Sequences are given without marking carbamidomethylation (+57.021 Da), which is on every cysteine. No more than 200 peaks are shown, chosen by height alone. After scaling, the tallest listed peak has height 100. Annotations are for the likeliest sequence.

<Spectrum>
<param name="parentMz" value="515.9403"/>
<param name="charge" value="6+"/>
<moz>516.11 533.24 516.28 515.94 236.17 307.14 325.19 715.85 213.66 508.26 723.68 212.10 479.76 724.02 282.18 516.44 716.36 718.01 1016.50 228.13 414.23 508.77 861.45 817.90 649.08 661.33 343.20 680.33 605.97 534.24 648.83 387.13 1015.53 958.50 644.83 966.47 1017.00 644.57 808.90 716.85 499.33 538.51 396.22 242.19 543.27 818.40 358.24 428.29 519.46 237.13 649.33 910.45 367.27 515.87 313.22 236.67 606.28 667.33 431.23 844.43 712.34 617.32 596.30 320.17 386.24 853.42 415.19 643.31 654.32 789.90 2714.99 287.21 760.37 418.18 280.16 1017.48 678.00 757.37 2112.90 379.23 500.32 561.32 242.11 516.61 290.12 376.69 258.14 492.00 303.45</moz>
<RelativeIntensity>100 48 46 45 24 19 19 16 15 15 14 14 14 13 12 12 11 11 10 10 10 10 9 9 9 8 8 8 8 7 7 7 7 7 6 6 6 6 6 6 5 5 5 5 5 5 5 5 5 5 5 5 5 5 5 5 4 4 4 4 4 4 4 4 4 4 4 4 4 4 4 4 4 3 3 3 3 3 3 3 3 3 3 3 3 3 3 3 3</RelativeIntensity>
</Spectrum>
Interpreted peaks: 516.11 prec^6 isotope, 533.24 y4, 516.28 prec^6 2nd isotope, 515.94 prec^6, 307.14 y2, 325.19 PNL internal, 508.26 y9++, 723.68 y19+++, 479.76 y8++, 724.02 y19+++ isotope, 516.44 prec^6 3rd isotope, 1016.50 y18++, 508.77 y9++ isotope, 861.45 y7, 661.33 y5, 605.97 y16+++, 534.24 y4 isotope, 387.13 PEC internal, 1015.53 y9, 958.50 y8, 1017.00 y18++ isotope, 499.33 b5, 396.22 APNL internal, 242.19 b2, 428.29 b4, 431.23 y7++, 844.43 y7-NH3, 617.32 y11++, 320.17 y8+++, 386.24 KSVA internal, 415.19 ERE internal, 418.18 y3-H2O, 678.00 y18+++, 561.32 PNLVH internal, 242.11 GPS internal, 290.12 y2-NH3, 258.14 SVA internal
Peptide call: IKSVAPNLVHTDEREPAAFGPSLKPECK
Estimated probability: 0.99
Also possible: none found
Elemental formula: C136H220N38O42S
Matched intensity: 60%
Bonds covered: 13 of 27
Neutral mass: 3089.598 Da

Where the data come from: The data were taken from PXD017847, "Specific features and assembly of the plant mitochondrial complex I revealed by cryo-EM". In terms of species, the sample is from Brassica oleracea var. botrytis. Instrument = Q Exactive.